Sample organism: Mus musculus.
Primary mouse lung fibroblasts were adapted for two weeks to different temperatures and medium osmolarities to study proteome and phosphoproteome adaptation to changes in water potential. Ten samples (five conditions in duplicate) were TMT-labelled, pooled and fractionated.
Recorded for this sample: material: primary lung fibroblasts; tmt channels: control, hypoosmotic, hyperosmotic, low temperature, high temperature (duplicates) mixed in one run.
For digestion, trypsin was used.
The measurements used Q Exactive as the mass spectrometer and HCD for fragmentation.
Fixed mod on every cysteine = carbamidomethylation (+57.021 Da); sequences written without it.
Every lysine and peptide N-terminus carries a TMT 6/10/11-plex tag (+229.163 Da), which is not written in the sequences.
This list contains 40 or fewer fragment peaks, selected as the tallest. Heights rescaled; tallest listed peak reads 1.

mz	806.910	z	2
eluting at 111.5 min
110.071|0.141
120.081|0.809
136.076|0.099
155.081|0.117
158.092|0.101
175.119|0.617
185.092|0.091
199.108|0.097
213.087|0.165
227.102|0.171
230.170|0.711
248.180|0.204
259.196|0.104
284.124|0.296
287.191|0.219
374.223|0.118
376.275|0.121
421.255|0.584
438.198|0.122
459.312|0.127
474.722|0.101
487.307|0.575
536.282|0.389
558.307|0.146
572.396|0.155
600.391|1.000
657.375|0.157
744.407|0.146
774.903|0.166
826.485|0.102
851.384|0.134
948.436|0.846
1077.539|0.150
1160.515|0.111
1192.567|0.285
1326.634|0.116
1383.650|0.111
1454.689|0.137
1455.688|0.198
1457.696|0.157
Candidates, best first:
#1 GPSSVSFADDFVR | 98%
Elemental formula: C69[13C]4H110N17[15N]O23
Intensity explained: 44%
Protein: Serpin H1 (Serpinh1, P19324)
Protein positions: 135-147
Organism: Mus musculus
Precursor neutral mass: 1611.805 Da
Peptide ends: one end was not made by the enzyme
Explained peaks: 175.119 is y1+ | 421.255 is y3+ | 536.282 is y4+ | 1326.634 is y12+ | 287.191 is b1+ | 558.307 is b4+ | 657.375 is b5+ | 744.407 is b6+ | 1077.539 is b9+ | 1192.567 is b10+ | 158.092 is y1-NH3+ | 259.196 is a1+ | 120.081 is Imm-F | 230.170 is intact tag